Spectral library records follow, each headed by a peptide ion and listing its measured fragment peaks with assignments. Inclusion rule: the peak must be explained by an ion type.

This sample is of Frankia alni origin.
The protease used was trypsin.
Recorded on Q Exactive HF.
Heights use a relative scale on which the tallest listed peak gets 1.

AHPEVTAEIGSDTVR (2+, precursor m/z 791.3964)
110.072=0.08 (imm. H); 175.119=0.03 (y1); 181.108=0.20 (a2);
199.107=0.04 (int. PE-CO); 209.103=1.00 (b2); 227.102=0.14 (int. PE);
326.169=0.09 (int. PEV); 375.234=0.07 (y3); 435.196=0.03 (b4);
634.314=0.11 (y6); 687.348=0.16 (y13++); 747.389=0.13 (y7);
755.878=0.03 (y14++); 876.439=0.08 (y8); 947.475=0.10 (y9);
1048.525=0.20 (y10); 1147.586=0.11 (y11); 1276.629=0.03 (y12);
1373.692=0.91 (y13)
Match confidence: very high

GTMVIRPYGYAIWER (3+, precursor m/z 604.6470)
131.081=0.18 (a2); 136.076=0.82 (imm. Y); 157.134=0.19 (int. AI-CO);
159.076=0.16 (b2); 159.091=0.09 (imm. W); 175.119=0.36 (y1);
185.129=0.05 (int. AI); 185.164=0.15 (int. VI-CO); 203.121=0.13 (int. MV-CO);
213.160=0.12 (int. VI); 231.115=0.10 (int. MV); 272.106=0.22 (b3-H2O);
290.116=0.06 (b3); 304.162=0.06 (y2); 490.238=0.34 (y3);
655.835=0.17 (y10++); 674.362=0.14 (y5); 712.375=0.84 (y11++);
761.912=1.00 (y12++); 827.431=0.79 (y13++); 894.454=0.11 (y7);
1154.555=0.25 (y9)
Match confidence: very high

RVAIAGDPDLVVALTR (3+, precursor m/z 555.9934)
120.081=0.20 (b2-NH3++); 143.118=0.10 (int. VA-CO); 157.134=0.02 (int. AI-CO);
171.112=0.10 (int. VA); 175.119=0.26 (y1); 185.092=0.03 (int. DP-CO);
185.127=0.07 (int. AI); 187.145=0.04 (int. LT-CO); 197.127=0.03 (int. LT-H2O);
201.123=0.07 (int. DL-CO); 213.087=0.32 (int. DP); 215.139=0.04 (int. LT);
229.116=0.03 (int. DL); 259.140=0.03 (y2-NH3); 276.164=0.06 (y2);
326.169=0.08 (int. PDL); 389.250=0.15 (y3); 425.239=0.03 (int. PDLV);
440.297=0.04 (b4); 442.277=0.04 (y4-H2O); 448.233=0.03 (b9++);
460.288=0.52 (y4); 504.773=0.03 (b10++); 511.334=0.03 (b5);
559.356=1.00 (y5); 568.355=0.07 (b6); 658.424=0.52 (y6);
683.384=0.85 (b7); 771.509=0.11 (y7); 886.535=0.09 (y8);
895.463=0.91 (b9); 1008.546=0.34 (b10); 1107.614=0.07 (b11)
Match confidence: very high

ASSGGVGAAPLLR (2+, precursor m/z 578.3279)
86.097=0.39 (imm. L/I); 131.081=0.06 (a2); 159.077=0.09 (b2);
175.119=0.31 (y1); 202.082=0.10 (int. SGG); 228.099=0.07 (b3-H2O);
228.134=0.16 (int. VGA); 360.149=0.05 (b5); 498.340=0.25 (y4);
569.381=0.17 (y5); 640.417=0.14 (y6); 697.435=1.00 (y7);
796.509=0.12 (y8); 853.526=0.13 (y9); 910.542=0.11 (y10);
997.578=0.07 (y11)
Match confidence: very high

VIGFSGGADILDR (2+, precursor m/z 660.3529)
120.081=0.40 (imm. F); 143.118=0.19 (int. IG-CO); 171.112=0.14 (int. IG);
175.119=0.41 (y1); 177.102=0.11 (int. GF-CO); 185.165=1.00 (a2);
201.123=0.08 (int. DI-CO); 205.097=0.07 (int. GF); 213.160=0.37 (b2);
229.118=0.04 (int. DI); 270.182=0.26 (b3); 292.128=0.04 (int. GFS);
389.253=0.05 (a4); 417.245=0.11 (b4); 516.313=0.16 (y4);
759.400=0.10 (y7); 816.420=0.33 (y8); 903.452=0.55 (y9);
1050.518=0.10 (y10); 1107.540=0.96 (y11)
Match confidence: very high